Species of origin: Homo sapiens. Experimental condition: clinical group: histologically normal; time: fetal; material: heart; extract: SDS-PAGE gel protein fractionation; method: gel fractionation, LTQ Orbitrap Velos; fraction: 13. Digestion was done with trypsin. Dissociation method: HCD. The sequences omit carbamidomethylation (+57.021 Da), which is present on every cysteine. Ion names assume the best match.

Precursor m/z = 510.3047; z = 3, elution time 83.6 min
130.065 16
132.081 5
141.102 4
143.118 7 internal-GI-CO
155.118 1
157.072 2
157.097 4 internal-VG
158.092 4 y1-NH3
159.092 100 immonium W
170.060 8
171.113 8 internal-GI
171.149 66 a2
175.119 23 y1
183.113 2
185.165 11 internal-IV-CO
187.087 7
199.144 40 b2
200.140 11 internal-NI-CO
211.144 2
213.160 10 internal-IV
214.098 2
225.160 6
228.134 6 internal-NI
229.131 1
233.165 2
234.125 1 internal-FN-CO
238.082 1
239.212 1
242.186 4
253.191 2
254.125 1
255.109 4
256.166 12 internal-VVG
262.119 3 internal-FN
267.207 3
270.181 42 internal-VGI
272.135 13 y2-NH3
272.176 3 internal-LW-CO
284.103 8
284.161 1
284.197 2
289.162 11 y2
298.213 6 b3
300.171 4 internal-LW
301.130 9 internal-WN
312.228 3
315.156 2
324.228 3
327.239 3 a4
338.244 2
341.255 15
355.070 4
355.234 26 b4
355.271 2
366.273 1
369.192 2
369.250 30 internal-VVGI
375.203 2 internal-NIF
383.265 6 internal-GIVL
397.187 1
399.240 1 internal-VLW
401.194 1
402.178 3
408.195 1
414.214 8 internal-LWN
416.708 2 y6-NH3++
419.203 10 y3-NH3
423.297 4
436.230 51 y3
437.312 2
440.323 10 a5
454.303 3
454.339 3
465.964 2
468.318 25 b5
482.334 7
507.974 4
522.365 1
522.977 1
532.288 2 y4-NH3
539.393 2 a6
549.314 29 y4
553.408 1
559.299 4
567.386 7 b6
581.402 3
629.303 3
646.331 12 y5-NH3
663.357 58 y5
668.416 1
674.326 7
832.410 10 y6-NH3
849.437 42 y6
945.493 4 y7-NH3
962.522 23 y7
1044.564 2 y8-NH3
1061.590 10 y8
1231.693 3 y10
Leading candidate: VVVGIVLWNIFNR
Reliability: 99%
Mods: none
Molecular formula: C74H117N19O16
Monoisotopic mass: 1527.8926 Da
Precursor mass error: -0.2 ppm
Intensity explained: 82%
Bond coverage: 11 of 12
From protein: Apoptosis-inducing factor 1, mitochondrial (AIFM1, O95831)
Protein's organism: Homo sapiens
Neutral mass: 1527.892 Da